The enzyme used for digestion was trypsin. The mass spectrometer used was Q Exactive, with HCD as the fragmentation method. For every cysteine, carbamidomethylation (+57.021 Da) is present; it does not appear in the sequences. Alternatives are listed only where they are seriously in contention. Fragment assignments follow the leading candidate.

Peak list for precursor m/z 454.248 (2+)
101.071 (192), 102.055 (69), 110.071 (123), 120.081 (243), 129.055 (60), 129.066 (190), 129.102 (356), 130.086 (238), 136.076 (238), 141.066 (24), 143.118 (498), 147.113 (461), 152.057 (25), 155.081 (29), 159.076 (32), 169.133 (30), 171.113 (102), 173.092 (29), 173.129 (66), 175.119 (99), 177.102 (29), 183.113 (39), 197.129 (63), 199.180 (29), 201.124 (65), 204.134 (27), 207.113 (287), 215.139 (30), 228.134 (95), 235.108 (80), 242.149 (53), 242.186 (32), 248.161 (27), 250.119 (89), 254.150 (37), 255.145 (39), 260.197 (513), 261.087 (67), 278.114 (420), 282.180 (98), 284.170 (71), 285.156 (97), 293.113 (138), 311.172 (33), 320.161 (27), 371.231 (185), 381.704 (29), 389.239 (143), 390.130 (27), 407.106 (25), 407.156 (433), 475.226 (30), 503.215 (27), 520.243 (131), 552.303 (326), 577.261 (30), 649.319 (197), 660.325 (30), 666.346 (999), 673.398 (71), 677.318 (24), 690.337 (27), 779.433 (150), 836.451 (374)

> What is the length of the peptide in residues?
A total of 8 residues.

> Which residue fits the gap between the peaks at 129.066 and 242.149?
gap=113.083; residue=leucine or isoleucine (L/I); residue mass=113.084

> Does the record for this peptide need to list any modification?
The answer is no.

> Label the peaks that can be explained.
mz,ion
147.113,y1
260.197,y2
389.239,y3
552.303,y4
666.346,y5
779.433,y6
836.451,y7
129.066,b2
242.149,b3
129.102,y1-H2O
130.086,y1-NH3
242.186,y2-H2O
371.231,y3-H2O
649.319,y5-NH3
381.704,y6-NH3²⁺
101.071,a2
143.118,internal-GI-CO
171.113,internal-GI
228.134,internal-IN
250.119,internal-NY-CO
278.114,internal-NY
285.156,internal-GIN
293.113,internal-YE
407.156,internal-NYE
520.243,internal-INYE
102.055,immonium E
136.076,immonium Y

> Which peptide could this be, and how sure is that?
* AGINYEIK (99%)

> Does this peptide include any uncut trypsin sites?
No missed cleavages.

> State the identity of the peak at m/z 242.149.
Peak m/z 242.149 -> b3: the first 3 residues (AGI), charge 1+.